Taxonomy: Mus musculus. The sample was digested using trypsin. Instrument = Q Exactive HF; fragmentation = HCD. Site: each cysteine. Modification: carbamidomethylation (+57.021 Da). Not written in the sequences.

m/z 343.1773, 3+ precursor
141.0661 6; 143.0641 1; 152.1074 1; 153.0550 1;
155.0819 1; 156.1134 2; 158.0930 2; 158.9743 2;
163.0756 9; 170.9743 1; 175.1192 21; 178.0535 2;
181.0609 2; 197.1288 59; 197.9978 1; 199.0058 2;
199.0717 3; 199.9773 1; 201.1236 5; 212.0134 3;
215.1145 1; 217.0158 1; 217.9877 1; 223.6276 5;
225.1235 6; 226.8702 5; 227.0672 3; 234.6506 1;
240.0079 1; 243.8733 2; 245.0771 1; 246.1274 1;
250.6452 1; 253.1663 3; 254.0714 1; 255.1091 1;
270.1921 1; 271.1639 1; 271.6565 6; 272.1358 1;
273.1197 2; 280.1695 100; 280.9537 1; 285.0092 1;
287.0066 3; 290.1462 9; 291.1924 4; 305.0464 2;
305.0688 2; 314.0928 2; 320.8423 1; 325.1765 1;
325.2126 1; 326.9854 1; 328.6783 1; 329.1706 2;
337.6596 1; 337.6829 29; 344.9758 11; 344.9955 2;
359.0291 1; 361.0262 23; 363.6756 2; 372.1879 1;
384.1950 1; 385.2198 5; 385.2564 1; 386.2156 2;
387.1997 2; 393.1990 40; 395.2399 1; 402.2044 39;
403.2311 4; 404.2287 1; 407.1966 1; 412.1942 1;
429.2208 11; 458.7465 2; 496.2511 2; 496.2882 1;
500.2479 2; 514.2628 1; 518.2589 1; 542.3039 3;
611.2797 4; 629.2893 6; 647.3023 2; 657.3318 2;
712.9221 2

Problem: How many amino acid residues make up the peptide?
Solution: It contains 8 residues.

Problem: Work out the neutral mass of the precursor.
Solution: Applying (m/z − 1.00728) × 3 yields 1026.510 Da.

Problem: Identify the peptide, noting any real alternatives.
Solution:
1) (-17.03)-QLDELRDR: 0.85
2) (-17.03)-QLEDLRDR: 0.10
Two adjacent residues could be the other way round.

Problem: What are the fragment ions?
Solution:
* 158.0930 = y1-NH3
* 175.1192 = y1
* 197.1288 = a2
* 215.1145 = y3-NH3(2+)
* 223.6276 = y3(2+)
* 225.1235 = b2
* 227.0672 = internal-DE-H2O
* 245.0771 = internal-DE
* 270.1921 = internal-LR
* 271.1639 = y4-H2O(2+)
* 271.6565 = y4-NH3(2+)
* 272.1358 = y2-H2O
* 273.1197 = y2-NH3
* 280.1695 = y4(2+)
* 290.1462 = y2
* 385.2198 = internal-LRD
* 393.1990 = y6-H2O(2+)
* 402.2044 = y6(2+)
* 429.2208 = y3-NH3
* 458.7465 = y7(2+)
* 514.2628 = precursor(2+)
* 542.3039 = y4-NH3

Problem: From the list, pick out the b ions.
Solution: b2.

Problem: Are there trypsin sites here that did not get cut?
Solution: missed=1; after R6.

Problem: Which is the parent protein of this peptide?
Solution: DNA repair protein RAD50 (Rad50, P70388), residues 428 to 435.

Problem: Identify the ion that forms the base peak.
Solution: What appears at m/z 280.1695 is y4(2+), namely the last 4 residues (LRDR), charge 2+.